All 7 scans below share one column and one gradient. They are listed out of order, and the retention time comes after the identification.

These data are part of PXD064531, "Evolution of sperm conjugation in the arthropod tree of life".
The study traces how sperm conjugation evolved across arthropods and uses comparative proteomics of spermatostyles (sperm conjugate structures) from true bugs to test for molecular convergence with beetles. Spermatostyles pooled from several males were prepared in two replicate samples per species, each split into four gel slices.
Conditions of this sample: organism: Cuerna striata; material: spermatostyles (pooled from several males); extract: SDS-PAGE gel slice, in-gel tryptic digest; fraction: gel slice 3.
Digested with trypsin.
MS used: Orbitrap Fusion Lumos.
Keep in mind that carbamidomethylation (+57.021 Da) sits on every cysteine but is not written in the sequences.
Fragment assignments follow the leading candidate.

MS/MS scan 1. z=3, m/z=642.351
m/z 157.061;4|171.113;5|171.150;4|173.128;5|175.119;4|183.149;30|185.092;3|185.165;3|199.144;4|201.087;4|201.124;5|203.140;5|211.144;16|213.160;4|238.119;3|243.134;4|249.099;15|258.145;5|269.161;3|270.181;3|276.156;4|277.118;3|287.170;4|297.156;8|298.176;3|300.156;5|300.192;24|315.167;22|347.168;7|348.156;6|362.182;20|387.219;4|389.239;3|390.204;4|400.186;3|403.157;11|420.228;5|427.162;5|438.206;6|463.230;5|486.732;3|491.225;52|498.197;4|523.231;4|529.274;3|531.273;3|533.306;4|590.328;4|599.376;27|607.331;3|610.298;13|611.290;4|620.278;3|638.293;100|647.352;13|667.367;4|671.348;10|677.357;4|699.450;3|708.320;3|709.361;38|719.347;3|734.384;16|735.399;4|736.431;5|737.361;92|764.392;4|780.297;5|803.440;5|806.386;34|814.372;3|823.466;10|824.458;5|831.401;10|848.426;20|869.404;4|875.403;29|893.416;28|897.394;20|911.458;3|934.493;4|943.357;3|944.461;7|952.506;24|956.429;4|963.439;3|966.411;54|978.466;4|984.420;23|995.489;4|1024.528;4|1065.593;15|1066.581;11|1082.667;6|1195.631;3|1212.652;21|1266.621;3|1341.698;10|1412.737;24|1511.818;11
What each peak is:
- 258.145: y2-H2O
- 270.181: int VVA
- 276.156: y2
- 287.170: a3
- 297.156: b3-H2O
- 300.156: int VAE
- 300.192: y5^2+
- 315.167: b3
- 348.156: int AEF
- 389.239: y3
- 390.204: int EFL
- 533.306: y9^2+
- 599.376: y5
- 671.348: y11^2+
- 736.431: y6
- 823.466: y7
- 934.493: y8-H2O
- 952.506: y8
- 1065.593: y9
- 1195.631: y10-NH3
- 1212.652: y10
- 1341.698: y11
- 1412.737: y12
- 1511.818: y13
What it could be:
#1 NSLVVAEFLESHPLIEK | confident
Eluted at 96.1 min

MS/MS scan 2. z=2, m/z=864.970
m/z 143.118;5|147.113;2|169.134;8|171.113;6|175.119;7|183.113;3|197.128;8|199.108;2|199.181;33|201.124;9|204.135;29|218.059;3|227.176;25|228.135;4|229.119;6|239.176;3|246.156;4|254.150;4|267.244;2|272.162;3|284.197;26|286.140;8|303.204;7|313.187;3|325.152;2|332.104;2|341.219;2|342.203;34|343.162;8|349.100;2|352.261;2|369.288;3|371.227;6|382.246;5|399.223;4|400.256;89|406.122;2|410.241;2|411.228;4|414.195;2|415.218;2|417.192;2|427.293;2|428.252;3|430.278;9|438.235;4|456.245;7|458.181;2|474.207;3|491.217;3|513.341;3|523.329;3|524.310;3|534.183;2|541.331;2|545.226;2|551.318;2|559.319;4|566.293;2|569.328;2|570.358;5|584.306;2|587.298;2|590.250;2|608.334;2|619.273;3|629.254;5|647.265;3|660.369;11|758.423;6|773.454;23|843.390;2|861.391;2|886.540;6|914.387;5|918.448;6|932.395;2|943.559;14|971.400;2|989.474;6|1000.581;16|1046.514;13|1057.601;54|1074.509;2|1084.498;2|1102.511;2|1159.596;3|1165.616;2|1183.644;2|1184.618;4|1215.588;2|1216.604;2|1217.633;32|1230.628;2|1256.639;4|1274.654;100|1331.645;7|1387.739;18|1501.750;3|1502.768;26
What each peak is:
- 143.118: int IG-CO
- 171.113: int IG
- 175.119: y1
- 199.181: a2
- 201.124: int LD-CO
- 218.059: int GC
- 227.176: b2
- 228.135: int GGI
- 229.119: int LD
- 246.156: y2
- 286.140: int DIG
- 332.104: int GCGG
- 341.219: int GGIL
- 342.203: b3
- 399.223: int LDIG
- 415.218: int LTEA
- 430.278: y4
- 559.319: y5
- 660.369: y6
- 773.454: y7
- 886.540: y8
- 943.559: y9
- 1000.581: y10
- 1057.601: y11
- 1217.633: y12
- 1256.639: y13-H2O
- 1274.654: y13
- 1387.739: y14
- 1502.768: y15
What it could be:
#1 ILDIGCGGGILTEALAR | confident
Probably mixed in: ILGLGDLGACGMGIPVGK, charge 2, m/z 864.46; its peaks: y1 147.113, y2 204.135, b3 284.197, y3 303.204, y4 400.256, y5 513.341, b6 569.328, y6 570.358, y8 758.423, y11 1046.514, y12 1159.596, b13 1215.588, y14 1331.645, y16 1501.750
Eluted at 101.4 min

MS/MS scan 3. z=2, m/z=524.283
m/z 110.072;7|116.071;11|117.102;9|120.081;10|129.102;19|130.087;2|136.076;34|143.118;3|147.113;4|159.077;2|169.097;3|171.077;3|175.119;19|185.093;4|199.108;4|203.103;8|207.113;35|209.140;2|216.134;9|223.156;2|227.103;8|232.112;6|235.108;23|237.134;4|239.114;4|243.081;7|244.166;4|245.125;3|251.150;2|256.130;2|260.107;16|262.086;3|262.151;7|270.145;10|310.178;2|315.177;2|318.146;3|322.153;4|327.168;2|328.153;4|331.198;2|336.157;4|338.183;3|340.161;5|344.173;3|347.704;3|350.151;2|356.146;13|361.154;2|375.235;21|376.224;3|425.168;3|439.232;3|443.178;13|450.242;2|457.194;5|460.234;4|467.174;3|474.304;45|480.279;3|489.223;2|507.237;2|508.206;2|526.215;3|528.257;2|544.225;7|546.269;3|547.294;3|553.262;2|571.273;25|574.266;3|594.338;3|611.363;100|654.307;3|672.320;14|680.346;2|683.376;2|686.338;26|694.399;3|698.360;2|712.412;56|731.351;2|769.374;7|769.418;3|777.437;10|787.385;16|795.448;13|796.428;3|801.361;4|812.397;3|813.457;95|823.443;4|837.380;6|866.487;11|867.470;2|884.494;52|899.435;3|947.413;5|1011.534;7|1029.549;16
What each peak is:
- 110.072: imm(H)
- 136.076: imm(Y)
- 175.119: y1
- 185.093: int TT-H2O
- 203.103: int TT
- 207.113: a2
- 209.140: int HV-CO
- 235.108: b2
- 237.134: int HV
- 239.114: int TH
- 245.125: y2-NH3
- 262.151: y2
- 318.146: b3-H2O
- 322.153: int TTH-H2O
- 336.157: b3
- 338.183: int THV
- 340.161: int TTH
- 347.704: y6-H2O^2+
- 375.235: y3
- 439.232: int TTHV
- 474.304: y4
- 546.269: a5
- 574.266: b5
- 594.338: y5-NH3
- 611.363: y5
- 694.399: y6-H2O
- 712.412: y6
- 795.448: y7-H2O
- 796.428: y7-NH3
- 813.457: y7
- 866.487: y8-H2O
- 867.470: y8-NH3
- 884.494: y8
What it could be:
#1 YATTHVISR | confident
Probably mixed in: VCTPEESKP, charge 2, m/z 523.74; its peaks: y1 116.071, y2 244.166, b2 260.107, y3 331.198, b3 361.154, y6 686.338, y7 787.385, y8 947.413
Eluted at 32.2 min

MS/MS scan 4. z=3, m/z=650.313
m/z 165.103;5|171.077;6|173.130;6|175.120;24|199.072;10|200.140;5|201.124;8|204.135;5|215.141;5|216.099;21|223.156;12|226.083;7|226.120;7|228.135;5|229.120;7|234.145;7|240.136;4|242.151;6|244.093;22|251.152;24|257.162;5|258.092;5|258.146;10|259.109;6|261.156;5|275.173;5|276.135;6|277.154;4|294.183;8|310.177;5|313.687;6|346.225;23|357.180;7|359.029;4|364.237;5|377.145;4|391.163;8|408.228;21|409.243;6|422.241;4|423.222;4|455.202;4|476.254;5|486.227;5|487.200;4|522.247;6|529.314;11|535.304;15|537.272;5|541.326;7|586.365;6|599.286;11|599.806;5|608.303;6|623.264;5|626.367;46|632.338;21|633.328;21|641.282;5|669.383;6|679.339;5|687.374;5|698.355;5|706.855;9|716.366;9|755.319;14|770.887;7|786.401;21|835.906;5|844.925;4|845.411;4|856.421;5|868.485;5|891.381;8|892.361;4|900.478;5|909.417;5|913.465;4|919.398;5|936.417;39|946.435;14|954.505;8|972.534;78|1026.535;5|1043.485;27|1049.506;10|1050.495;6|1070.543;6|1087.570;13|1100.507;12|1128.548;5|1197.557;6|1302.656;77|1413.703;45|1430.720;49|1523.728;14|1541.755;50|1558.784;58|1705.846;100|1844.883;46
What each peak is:
- 175.120: y1
- 216.099: a2
- 226.083: b2-H2O
- 228.135: int GGL
- 244.093: b2
- 276.135: int FQ
- 391.163: b3
- 541.326: y5-NH3
- 599.806: y11-NH3^2+
- 669.383: y6-NH3
- 706.855: y13-H2O^2+
- 770.887: y14-H2O^2+
- 844.925: y15-NH3^2+
- 868.485: y8-NH3
- 972.534: y9
- 1070.543: y10-NH3
- 1087.570: y10
- 1302.656: y12
- 1413.703: y13-NH3
- 1430.720: y13
- 1541.755: y14-NH3
- 1558.784: y14
- 1705.846: y15
What it could be:
#1 NEFQQSQDSAQQGGLRR | confident
Eluted at 38.6 min

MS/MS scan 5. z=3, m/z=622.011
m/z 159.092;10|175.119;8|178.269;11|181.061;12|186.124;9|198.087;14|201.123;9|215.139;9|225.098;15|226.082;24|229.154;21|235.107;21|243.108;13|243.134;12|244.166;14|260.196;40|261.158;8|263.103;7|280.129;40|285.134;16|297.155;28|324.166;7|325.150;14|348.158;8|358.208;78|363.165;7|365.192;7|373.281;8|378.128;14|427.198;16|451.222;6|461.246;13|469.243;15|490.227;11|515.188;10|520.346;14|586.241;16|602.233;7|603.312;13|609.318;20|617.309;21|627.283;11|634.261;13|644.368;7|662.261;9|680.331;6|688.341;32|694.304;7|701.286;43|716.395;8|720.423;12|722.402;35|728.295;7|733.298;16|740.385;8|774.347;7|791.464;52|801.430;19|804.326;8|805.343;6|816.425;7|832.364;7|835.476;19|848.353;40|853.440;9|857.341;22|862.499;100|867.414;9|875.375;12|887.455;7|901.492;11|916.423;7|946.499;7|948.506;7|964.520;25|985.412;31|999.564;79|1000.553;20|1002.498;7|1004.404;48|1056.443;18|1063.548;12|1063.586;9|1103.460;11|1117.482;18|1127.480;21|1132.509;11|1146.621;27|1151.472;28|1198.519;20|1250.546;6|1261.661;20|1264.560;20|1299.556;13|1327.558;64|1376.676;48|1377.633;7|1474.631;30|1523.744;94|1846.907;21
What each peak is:
- 186.124: y2-H2O
- 261.158: y3
- 358.208: y4
- 365.192: b3
- 461.246: b4-NH3
- 469.243: y5-NH3
- 609.318: b5
- 617.309: y6
- 688.341: y7
- 722.402: b6
- 801.430: y8
- 835.476: b7
- 946.499: b8-H2O
- 964.520: b8
- 1063.586: b9
What it could be:
#1 QHVLMILEVLAMQPGGK | confident
Probably mixed in: QNVFDDFHAAAEFLIK, charge 3, m/z 622.31; its peaks: b2 243.108, y2 260.196, y3 373.281, y4 520.346, y7 791.464, y8 862.499, y9 999.564, y11 1261.661, y12 1376.676, y13 1523.744
Eluted at 109.8 min

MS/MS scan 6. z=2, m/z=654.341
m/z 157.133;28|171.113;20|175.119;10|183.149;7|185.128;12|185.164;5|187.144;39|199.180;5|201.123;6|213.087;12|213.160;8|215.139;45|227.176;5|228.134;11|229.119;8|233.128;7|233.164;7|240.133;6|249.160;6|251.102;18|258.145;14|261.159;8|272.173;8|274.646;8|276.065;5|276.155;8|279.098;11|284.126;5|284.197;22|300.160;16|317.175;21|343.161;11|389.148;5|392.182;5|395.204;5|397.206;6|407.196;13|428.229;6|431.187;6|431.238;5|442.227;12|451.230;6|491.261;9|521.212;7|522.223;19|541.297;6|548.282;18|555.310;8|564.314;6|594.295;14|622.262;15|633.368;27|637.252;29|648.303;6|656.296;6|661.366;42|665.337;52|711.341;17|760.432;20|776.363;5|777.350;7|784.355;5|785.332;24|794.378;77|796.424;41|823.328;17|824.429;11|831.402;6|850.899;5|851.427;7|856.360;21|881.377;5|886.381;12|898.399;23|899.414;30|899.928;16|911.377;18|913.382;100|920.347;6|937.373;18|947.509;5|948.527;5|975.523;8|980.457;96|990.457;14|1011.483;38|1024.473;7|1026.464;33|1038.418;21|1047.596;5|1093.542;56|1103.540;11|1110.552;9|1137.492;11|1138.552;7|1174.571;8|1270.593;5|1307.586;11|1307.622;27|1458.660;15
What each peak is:
- 175.119: y1
- 187.144: a2
- 215.139: b2
- 431.238: y3
- 594.295: y4
- 665.337: y5
- 776.363: y6-H2O
- 777.350: y6-NH3
- 794.378: y6
- 980.457: y7
- 1093.542: y8
What it could be:
#1 TLLWEAYQQR | confident
Probably mixed in: YPIEHGIITNWDDMEK, charge 3, m/z 654.31; its peaks: y2 276.155, y3 407.196, y4 522.223, y5 637.252, y6 823.328, y7 937.373, y8 1038.418, y12 1458.660
Eluted at 77.9 min

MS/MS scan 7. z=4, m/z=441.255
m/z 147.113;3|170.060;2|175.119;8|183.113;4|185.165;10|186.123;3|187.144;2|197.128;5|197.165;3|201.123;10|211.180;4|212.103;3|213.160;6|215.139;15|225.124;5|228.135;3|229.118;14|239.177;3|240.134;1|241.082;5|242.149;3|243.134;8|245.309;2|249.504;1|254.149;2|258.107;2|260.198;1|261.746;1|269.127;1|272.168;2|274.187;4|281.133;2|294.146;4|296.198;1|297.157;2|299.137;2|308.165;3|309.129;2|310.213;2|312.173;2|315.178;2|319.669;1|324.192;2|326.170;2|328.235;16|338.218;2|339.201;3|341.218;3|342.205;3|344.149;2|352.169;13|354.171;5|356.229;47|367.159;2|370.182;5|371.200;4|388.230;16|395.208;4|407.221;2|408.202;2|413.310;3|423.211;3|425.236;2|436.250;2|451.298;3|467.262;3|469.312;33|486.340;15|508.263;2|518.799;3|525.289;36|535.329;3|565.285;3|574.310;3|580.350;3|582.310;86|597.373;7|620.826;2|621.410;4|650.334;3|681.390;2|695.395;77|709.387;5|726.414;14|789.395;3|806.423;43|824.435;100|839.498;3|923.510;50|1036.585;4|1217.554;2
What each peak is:
- 175.119: y1
- 185.165: int LV-CO
- 186.123: b2
- 201.123: int VE-CO
- 213.160: int LV
- 215.139: int EL-CO
- 225.124: int EL-H2O
- 228.135: int GGI
- 229.118: int VE
- 242.149: int LQ
- 243.134: int EL
- 258.107: int QE
- 274.187: y2
- 309.129: int GHN
- 324.192: int ELV-H2O
- 328.235: a4
- 338.218: b4-H2O
- 339.201: b4-NH3
- 341.218: int GGIL
- 342.205: int ELV
- 356.229: b4
- 371.200: y3-NH3
- 388.230: y3
- 451.298: b5-H2O
- 469.312: b5
- 508.263: y4-NH3
- 518.799: y9^2+
- 525.289: y4
- 565.285: y5-NH3
- 574.310: y10-H2O^2+
- 580.350: b6-NH3
- 582.310: y5
- 597.373: b6
- 695.395: y6
- 709.387: b7-NH3
- 726.414: b7
- 806.423: y7-H2O
- 824.435: y7
- 839.498: b8
- 923.510: y8
- 1036.585: y9
What it could be:
#1 KGGILQELVELGHNVR | confident
Eluted at 95.7 min